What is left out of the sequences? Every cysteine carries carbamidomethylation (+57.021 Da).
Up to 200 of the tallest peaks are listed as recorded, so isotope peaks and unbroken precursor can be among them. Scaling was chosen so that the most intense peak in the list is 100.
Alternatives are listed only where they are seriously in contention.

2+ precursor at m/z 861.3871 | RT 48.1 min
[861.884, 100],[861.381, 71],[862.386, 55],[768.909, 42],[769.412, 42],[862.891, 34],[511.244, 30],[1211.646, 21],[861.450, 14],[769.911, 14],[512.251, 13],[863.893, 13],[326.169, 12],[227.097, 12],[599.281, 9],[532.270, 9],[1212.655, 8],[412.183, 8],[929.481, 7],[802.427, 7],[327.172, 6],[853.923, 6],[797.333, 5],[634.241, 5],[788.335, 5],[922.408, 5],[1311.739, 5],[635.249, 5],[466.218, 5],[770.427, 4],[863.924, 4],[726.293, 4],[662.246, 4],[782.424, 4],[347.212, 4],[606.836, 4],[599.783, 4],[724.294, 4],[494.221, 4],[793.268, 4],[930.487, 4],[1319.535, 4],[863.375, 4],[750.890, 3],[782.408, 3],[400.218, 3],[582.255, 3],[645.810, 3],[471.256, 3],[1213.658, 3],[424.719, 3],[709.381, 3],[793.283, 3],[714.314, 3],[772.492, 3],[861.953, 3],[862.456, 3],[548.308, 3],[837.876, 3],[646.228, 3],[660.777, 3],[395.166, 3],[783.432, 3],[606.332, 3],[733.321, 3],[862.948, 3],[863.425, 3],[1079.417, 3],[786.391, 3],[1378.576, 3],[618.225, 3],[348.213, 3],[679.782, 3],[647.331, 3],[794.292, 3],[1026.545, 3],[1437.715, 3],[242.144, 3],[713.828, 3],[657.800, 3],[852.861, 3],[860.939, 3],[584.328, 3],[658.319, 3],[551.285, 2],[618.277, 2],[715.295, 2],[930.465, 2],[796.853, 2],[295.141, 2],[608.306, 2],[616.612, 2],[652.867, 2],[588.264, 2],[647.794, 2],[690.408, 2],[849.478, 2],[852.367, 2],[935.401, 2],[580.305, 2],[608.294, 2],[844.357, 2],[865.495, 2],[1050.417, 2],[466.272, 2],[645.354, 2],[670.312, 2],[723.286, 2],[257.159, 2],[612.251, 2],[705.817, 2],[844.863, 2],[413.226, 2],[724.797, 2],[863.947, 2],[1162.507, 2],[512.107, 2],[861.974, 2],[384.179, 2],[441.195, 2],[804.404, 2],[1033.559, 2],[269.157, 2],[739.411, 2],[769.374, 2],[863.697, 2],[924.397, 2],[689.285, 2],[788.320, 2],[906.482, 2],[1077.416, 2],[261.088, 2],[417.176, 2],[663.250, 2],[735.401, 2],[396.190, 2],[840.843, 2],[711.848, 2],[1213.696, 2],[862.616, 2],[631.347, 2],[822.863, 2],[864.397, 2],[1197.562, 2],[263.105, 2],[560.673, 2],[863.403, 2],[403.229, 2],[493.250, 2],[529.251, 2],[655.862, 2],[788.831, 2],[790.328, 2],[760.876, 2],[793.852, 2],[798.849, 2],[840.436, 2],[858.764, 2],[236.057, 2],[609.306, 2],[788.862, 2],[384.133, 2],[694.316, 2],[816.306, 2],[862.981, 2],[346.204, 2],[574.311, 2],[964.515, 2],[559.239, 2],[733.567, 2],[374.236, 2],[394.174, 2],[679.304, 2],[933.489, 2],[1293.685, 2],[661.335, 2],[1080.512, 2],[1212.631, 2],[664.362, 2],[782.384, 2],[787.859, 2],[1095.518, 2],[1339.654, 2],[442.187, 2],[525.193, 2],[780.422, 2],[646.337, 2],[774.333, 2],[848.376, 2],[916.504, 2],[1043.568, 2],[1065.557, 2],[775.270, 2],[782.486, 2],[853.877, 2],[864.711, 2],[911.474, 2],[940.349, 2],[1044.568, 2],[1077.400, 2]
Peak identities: y2-H2O = 257.16, b2 = 295.14, y3 = 346.20, y4 = 403.23, b4 = 525.19, y5 = 532.27, y10²⁺ = 599.28, y10²⁺ M+1 = 599.78, y6 = 645.35, y11-H2O²⁺ = 647.79, b5 = 662.25, b5 M+1 = 663.25, b11-H2O²⁺ = 679.78, y12-NH3²⁺ = 705.82, y12²⁺ = 714.31, b12-H2O²⁺ = 715.30, b12²⁺ = 724.29, b12²⁺ M+1 = 724.80, b6-H2O = 775.27, y7 = 782.41, y13²⁺ = 787.86, b13²⁺ = 788.34, b13²⁺ M+1 = 788.83, b6 = 793.28, b6 M+1 = 794.29, prec-H2O²⁺ = 852.37, prec²⁺ = 861.38, prec²⁺ M+1 = 861.88, prec²⁺ M+2 = 862.39, prec²⁺ M+3 = 862.89, y8-H2O = 911.47, y8 = 929.48, y8 M+1 = 930.49, b7 = 940.35, b8 = 1077.42, y10 = 1197.56, b10 = 1319.54
Assignment: FFDDHMFHIEGAQK 90%
PTMs: none; Elemental formula: C79H108N20O22S; Calculated mass: 1720.7668 Da; Bonds covered: 12 of 13; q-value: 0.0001; Neutral mass: 1720.760 Da; Cleavage: one end was not made by the enzyme; Residues whose order the peaks leave open: none

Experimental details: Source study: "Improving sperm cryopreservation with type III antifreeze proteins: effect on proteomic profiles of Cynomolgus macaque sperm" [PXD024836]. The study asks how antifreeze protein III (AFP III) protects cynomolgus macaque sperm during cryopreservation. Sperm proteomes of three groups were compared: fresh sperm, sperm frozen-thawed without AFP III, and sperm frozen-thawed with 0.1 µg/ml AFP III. Recorded for this sample: organism: Macaca fascicularis; material: sperm. enzyme=trypsin. Instrument: timsTOF Pro.